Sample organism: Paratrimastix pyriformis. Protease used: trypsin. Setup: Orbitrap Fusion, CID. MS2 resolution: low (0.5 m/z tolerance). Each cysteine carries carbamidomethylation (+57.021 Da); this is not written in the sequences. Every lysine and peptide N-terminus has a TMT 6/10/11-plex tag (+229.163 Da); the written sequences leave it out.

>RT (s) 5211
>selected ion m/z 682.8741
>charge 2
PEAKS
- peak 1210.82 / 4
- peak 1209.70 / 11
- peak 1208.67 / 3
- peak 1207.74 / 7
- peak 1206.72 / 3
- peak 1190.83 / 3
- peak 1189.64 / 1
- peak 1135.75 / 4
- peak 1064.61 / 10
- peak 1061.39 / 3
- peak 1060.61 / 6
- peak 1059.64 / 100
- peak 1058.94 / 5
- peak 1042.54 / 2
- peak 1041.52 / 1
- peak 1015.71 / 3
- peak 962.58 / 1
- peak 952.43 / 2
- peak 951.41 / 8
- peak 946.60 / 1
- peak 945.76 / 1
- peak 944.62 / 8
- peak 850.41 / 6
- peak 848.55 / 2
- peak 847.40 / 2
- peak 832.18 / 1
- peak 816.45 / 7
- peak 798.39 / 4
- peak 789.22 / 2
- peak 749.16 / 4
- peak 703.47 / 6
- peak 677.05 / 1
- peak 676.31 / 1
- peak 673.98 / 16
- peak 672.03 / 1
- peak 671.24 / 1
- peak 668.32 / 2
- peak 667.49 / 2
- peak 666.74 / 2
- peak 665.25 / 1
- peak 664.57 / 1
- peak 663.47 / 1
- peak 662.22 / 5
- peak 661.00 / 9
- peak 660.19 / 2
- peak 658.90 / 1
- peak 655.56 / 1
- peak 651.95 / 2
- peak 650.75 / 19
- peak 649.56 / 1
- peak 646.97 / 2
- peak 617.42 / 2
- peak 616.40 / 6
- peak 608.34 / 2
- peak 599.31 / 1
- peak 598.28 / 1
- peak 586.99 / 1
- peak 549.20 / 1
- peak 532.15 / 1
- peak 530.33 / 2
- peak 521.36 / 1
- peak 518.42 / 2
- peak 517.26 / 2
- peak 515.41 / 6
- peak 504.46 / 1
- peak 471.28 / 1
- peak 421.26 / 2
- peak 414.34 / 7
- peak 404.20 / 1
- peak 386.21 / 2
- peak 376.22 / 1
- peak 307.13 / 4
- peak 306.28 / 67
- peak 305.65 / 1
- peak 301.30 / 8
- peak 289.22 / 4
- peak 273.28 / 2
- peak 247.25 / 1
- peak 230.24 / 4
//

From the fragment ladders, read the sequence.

The precursor ion at m/z 682.8741 carries charge 2+, so its neutral mass is 1363.734 Da.

The y ions, taken from the C-terminus, build up from water plus a proton (19.018):
y2 306.28: +287.26 = a gap that fits M + R, or T + W (order open)
y ion 850.41: +544.13 = a stretch that the mass alone does not identify
y ion 951.41: +101.00 = T
y ion 1064.61: +113.20 = L/I
Delta (MH+ - last y): 300.13 = A with the terminal +229.16

Starting from a proton (1.007), the b series reads from the N-terminus:
b1 301.30: +300.29 = A with the terminal +229.16
b2 414.34: +113.04 = L/I
b3 515.41: +101.07 = T
b4 616.40: +100.99 = T
b5 703.47: +87.07 = S
b6 816.45: +112.98 = L/I
b7 944.62: +128.17 = Q
b8 1059.64: +115.02 = D
Final b -> MH+ less water: 287.09 = a gap that fits M + R, or T + W (order open)

These singly charged ions give only part of the sequence: ALTTSLQD(287.26 Da). I and L are not distinguished.

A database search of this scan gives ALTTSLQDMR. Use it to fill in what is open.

287.26 = MR (calculated 287.142)
The peptide's calculated mass is 1363.733 Da.

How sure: 0.99
Assigned peaks: {"y2-NH3": 289.22, "b1": 301.30, "y2": 306.28, "b2": 414.34, "b3": 515.41, "b4": 616.40, "b4 isotope": 617.42, "parent-H2O^2": 673.98, "b5": 703.47, "b6": 816.45, "y7": 850.41, "b7": 944.62, "b7 isotope": 945.76, "y8": 951.41, "y8 isotope": 952.43, "b8-NH3": 1042.54, "b8": 1059.64, "b8 isotope": 1060.61, "y9": 1064.61}